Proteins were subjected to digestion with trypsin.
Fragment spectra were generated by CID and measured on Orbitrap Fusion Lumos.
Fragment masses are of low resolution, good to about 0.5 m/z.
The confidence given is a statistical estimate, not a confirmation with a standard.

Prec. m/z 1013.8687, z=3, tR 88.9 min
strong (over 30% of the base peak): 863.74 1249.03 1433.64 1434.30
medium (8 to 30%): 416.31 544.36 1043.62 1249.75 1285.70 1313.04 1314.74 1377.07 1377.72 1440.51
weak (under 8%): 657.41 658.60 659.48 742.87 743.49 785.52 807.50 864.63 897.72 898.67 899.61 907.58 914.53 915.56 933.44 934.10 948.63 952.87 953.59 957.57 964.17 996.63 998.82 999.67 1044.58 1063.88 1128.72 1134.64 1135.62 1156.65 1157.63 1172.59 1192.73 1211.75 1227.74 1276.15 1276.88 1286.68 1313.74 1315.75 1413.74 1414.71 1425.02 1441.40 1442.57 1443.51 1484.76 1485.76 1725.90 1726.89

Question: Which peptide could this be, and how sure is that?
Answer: (+304.21)-YC(+45.99)VQLSQIQAQISALEEQLQQIR (0.99)

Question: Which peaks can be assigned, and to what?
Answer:
m/z 416.31: y3
m/z 544.36: y4
m/z 657.41: y5
m/z 785.52: y6
m/z 863.74: b12 2+
m/z 914.53: y7
m/z 915.56: y7 M+1
m/z 957.57: b5
m/z 1043.62: y8
m/z 1156.65: y9
m/z 1157.63: y9 M+1
m/z 1172.59: b7
m/z 1227.74: y10
m/z 1249.03: b19 2+
m/z 1285.70: b8
m/z 1313.04: b20 2+
m/z 1314.74: y11
m/z 1315.75: y11 M+1
m/z 1377.07: b21 2+
m/z 1413.74: b9
m/z 1414.71: b9 M+1
m/z 1433.64: b22 2+
m/z 1484.76: b10
m/z 1485.76: b10 M+1
m/z 1725.90: b12
m/z 1726.89: b12 M+1

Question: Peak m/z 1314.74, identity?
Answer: The peak at m/z 1314.74 comes from y11, that is, the last 11 residues (SALEEQLQQIR), charge 1+.